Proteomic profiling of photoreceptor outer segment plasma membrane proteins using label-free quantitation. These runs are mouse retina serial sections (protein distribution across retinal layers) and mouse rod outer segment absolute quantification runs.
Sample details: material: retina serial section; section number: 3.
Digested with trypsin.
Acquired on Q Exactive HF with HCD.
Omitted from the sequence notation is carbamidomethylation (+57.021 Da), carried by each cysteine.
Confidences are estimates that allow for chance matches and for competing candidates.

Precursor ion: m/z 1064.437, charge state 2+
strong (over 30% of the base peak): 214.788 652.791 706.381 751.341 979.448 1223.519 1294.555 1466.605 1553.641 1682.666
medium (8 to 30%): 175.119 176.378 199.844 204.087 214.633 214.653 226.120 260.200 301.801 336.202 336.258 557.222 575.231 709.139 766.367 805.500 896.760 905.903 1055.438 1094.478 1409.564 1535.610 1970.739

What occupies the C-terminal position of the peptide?
R, that is, arginine.

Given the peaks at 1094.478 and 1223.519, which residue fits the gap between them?
The interval measures 129.041 and matches glutamate (E), residue mass 129.043.

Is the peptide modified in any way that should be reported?
Negative.

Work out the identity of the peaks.
175.119: y1 +R; 751.341: y6; 979.448: y8 +EV; 1094.478: y9 +D; 1223.519: y10 +E; 1294.555: y11 +A; 1466.605: y13 +GD; 1553.641: y14 +S; 1682.666: y15 +E; 905.903: y16(2+) +K; 575.231: b5; 1535.610: y14-H2O; 557.222: b5-H2O; 1055.438: prec-H2O(2+)

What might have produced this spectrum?
* DSDKESGDAEDEVSCETVR | confident

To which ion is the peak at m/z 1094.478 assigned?
Ion: y9. m/z: 1094.478. Corresponds to the last 9 residues (DEVSCETVR), charge 1+.

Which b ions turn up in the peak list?
b5.

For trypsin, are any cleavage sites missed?
Yes, 1; the enzyme did not cut after K4.

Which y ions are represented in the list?
y1, y6, y8, y9, y10, y11, y13, y14, y15 and y16.